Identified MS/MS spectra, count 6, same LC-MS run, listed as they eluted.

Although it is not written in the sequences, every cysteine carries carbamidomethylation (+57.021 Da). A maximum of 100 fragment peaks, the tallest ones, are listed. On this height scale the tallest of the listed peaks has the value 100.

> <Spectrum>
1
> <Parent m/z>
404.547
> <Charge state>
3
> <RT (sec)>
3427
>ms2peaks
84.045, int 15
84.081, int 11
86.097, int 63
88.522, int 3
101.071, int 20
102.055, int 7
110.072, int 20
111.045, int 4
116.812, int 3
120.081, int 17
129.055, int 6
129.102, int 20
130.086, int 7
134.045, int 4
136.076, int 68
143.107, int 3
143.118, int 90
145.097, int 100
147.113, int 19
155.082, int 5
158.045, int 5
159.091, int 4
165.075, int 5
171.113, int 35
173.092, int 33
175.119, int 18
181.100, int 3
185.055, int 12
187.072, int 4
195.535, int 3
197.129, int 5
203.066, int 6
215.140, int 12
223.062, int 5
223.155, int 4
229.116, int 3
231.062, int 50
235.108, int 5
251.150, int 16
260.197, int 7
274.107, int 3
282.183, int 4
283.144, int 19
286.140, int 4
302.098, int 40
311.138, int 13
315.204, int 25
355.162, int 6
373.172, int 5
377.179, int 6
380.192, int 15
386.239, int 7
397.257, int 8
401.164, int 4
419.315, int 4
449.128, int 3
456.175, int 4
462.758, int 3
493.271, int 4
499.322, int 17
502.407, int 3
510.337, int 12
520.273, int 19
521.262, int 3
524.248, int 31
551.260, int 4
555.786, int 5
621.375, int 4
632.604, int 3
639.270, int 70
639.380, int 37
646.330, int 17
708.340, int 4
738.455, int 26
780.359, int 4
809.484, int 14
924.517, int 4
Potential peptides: {"TAN(+0.98)DAVELHIK": 0.99}
PTMs: deamidation on N3 | Chemical formula: C52H86N14O19 | Observed mass: 1210.619 Da
Fragment annotation: {"84.045": "imm E-H2O", "84.081": "imm K-NH3", "86.097": "imm L/I", "102.055": "imm E", "110.072": "imm H", "129.102": "y(1)-H2O+", "130.086": "y(1)-NH3+", "145.097": "a(2)+", "147.113": "y(1)+", "155.082": "b(2)-H2O+", "173.092": "b(2)+", "260.197": "y(2)+", "286.140": "int. DAV", "302.098": "int. AN(+0.98)D", "380.192": "int. ELH", "397.257": "y(3)+", "401.164": "int. N(+0.98)DAV", "456.175": "b(5)-H2O+", "462.758": "y(8)++", "510.337": "y(4)+", "520.273": "y(9)++", "555.786": "y(10)++", "621.375": "y(5)-H2O+", "639.380": "y(5)+", "738.455": "y(6)+", "809.484": "y(7)+", "924.517": "y(8)+"}

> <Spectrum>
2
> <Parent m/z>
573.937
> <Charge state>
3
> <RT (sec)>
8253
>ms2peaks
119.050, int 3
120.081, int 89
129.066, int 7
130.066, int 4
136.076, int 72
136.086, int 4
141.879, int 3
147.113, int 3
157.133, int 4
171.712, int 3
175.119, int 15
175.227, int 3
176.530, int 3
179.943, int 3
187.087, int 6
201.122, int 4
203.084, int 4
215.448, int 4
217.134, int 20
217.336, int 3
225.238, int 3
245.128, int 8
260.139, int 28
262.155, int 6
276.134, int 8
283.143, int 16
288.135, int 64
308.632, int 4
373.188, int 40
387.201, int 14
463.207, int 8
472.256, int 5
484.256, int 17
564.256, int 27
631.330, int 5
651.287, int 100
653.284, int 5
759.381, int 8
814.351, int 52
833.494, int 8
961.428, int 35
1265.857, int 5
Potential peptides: {"TWVPFQFYSTQCR": 0.99}
PTMs: only the fixed ones | Chemical formula: C80H110N20O21S | Observed mass: 1718.789 Da
Fragment annotation: {"120.081": "imm F", "136.076": "imm Y", "175.119": "y(1)+", "217.134": "int. PF-CO", "245.128": "int. PF", "260.139": "a(2)+", "276.134": "int. FQ", "288.135": "b(2)+", "373.188": "int. PFQ", "387.201": "b(3)+", "463.207": "y(3)+", "472.256": "int. VPFQ", "484.256": "b(4)+", "564.256": "y(4)+", "631.330": "b(5)+", "651.287": "y(5)+", "759.381": "b(6)+", "814.351": "y(6)+", "961.428": "y(7)+"}

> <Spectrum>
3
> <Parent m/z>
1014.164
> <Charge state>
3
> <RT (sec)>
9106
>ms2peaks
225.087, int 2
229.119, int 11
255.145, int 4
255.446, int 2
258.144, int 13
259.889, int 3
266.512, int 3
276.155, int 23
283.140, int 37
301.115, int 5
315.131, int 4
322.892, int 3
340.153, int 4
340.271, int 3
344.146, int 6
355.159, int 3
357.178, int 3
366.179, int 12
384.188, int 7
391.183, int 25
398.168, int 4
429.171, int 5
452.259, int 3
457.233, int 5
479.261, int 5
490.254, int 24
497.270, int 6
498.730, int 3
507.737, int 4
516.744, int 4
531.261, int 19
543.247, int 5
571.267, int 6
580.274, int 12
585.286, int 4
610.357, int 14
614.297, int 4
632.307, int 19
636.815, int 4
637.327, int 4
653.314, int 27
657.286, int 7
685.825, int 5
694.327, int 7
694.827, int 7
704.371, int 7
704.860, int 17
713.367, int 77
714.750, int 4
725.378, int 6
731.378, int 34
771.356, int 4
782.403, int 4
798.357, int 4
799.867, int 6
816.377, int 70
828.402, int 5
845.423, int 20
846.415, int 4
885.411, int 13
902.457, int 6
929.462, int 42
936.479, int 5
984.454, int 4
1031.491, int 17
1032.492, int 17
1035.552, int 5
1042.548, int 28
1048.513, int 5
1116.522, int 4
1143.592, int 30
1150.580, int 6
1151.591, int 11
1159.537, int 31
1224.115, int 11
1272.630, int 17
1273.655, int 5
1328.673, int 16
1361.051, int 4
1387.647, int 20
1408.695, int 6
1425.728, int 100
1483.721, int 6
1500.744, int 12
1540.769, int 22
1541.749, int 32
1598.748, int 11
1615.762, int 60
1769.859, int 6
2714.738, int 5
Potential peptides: {"(+43.01)-KMDLTVNGEQLDLDPGQTLIYYVDEK": 0.99}
PTMs: carbamylation on the N-terminus | Chemical formula: C133H210N32O47S | Observed mass: 3039.470 Da
Fragment annotation: {"229.119": "int. DL", "258.144": "y(2)-H2O+", "276.155": "y(2)+", "283.140": "int. PGQ", "301.115": "int. NGE", "315.131": "int. GEQ", "344.146": "int. DLD", "357.178": "int. QLD", "384.188": "int. PGQT", "391.183": "y(3)+", "398.168": "int. DPGQ", "429.171": "int. NGEQ", "457.233": "int. LDLD", "490.254": "y(4)+", "497.270": "int. PGQTL", "507.737": "b(9)-NH3++", "531.261": "b(4)+", "571.267": "b(10)-H2O++", "580.274": "b(10)++", "610.357": "int. PGQTLI", "614.297": "b(5)-H2O+", "632.307": "b(5)+", "636.815": "b(11)++", "653.314": "y(5)+", "685.825": "b(12)-NH3++", "694.327": "b(12)++", "694.827": "b(12)++ isotope", "704.371": "y(12)-H2O++", "704.860": "y(12)-NH3++", "713.367": "y(12)++", "731.378": "b(6)+", "798.357": "y(6)-H2O+", "799.867": "b(14)-NH3++", "816.377": "y(6)+", "828.402": "b(7)-NH3+", "845.423": "b(7)+", "885.411": "b(16)++", "929.462": "y(7)+", "1031.491": "b(9)+", "1032.492": "b(9)+ isotope", "1042.548": "y(8)+", "1143.592": "y(9)+", "1159.537": "b(10)+", "1272.630": "b(11)+", "1328.673": "y(11)+", "1387.647": "b(12)+", "1408.695": "y(12)-NH3+", "1425.728": "y(12)+", "1483.721": "b(13)-NH3+", "1500.744": "b(13)+", "1540.769": "y(13)+", "1598.748": "b(14)-NH3+", "1615.762": "b(14)+", "1769.859": "b(16)+"}

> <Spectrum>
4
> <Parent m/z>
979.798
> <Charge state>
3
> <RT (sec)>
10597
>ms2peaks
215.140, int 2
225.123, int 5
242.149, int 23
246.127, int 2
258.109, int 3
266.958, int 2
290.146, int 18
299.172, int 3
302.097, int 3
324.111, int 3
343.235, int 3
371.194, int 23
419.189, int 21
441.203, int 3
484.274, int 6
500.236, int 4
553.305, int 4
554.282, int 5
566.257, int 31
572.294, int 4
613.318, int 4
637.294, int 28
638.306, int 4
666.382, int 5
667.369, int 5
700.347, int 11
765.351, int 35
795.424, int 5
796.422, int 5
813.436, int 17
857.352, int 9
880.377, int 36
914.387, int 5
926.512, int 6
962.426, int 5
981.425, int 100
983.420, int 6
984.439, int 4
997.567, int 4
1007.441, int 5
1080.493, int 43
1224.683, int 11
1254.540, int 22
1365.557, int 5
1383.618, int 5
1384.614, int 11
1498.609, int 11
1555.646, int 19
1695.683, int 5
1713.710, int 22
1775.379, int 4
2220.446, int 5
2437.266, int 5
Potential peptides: {"(+43.01)-LQELESLIANLGTGDEMVTDQAFEDR": 0.90}
PTMs: carbamylation on the N-terminus | Chemical formula: C123H197N33O48S | Observed mass: 2936.372 Da
Fragment annotation: {"258.109": "int. QE", "290.146": "y(2)+", "299.172": "int. IAN", "302.097": "int. GDE", "371.194": "int. QEL", "419.189": "y(3)+", "500.236": "int. QELE", "566.257": "y(4)+", "637.294": "y(5)+", "765.351": "y(6)+", "880.377": "y(7)+", "981.425": "y(8)+", "1080.493": "y(9)+"}

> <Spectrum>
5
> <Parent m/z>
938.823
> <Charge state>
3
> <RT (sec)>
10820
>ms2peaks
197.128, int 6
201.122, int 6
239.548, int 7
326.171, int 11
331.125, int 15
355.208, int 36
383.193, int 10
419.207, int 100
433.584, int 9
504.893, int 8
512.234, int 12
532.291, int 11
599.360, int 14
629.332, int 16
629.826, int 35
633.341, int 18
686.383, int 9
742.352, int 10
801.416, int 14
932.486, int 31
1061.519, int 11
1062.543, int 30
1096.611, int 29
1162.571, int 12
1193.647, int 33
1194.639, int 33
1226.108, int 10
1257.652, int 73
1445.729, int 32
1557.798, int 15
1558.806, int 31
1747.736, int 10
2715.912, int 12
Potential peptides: {"PLFAGLSDISISQDIPVEGEITIPM(+15.99)R": 0.90}
PTMs: oxidation on M25 | Chemical formula: C125H204N30O41S | Observed mass: 2813.447 Da
Fragment annotation: {"197.128": "int. PV", "201.122": "int. LS", "326.171": "int. DIP", "331.125": "int. SQD", "355.208": "y(3)-CH4SO+", "383.193": "int. PVEG", "419.207": "y(3)+", "512.234": "int. PVEGE", "532.291": "y(4)+", "599.360": "b(6)+", "629.332": "y(11)++", "633.341": "y(5)+", "686.383": "b(7)+", "801.416": "b(8)+", "932.486": "y(8)+", "1061.519": "y(9)+", "1096.611": "b(11)-H2O+", "1193.647": "y(11)-CH4SO+", "1257.652": "y(11)+", "1557.798": "b(15)+"}

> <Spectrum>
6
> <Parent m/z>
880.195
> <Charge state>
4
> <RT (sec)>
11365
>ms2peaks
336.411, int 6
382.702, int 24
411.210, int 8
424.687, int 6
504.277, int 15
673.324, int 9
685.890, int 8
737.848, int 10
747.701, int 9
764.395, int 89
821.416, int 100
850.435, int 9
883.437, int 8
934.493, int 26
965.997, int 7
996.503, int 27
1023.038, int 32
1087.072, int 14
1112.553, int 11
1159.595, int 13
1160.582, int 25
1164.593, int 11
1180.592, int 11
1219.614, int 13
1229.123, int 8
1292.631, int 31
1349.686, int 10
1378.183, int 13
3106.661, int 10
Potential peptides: {"SPGLDREQLYWELSQLTHSITELGPYTLDR": 0.90}
PTMs: none | Chemical formula: C157H241N41O51 | Observed mass: 3516.751 Da
Fragment annotation: {"382.702": "y(6)++", "411.210": "y(7)++", "504.277": "y(4)+", "673.324": "b(11)++", "737.848": "b(12)++", "747.701": "b(19)+++", "764.395": "y(6)+", "821.416": "y(7)+", "883.437": "b(8)+", "934.493": "y(8)+", "965.997": "y(17)++", "996.503": "b(9)+", "1087.072": "y(19)++", "1112.553": "b(19)-NH3++", "1159.595": "b(10)+", "1164.593": "y(10)+", "1219.614": "b(21)-NH3++", "1292.631": "b(22)++"}

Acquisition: Sampled organism(s): Homo sapiens. The sample: strain: OVCAR3; material: exosomes from cell culture; health: epithelial ovarian cancer; method: Q Exactive LC-MS/MS. For digestion, trypsin was used. For these spectra the fragmentation method was HCD.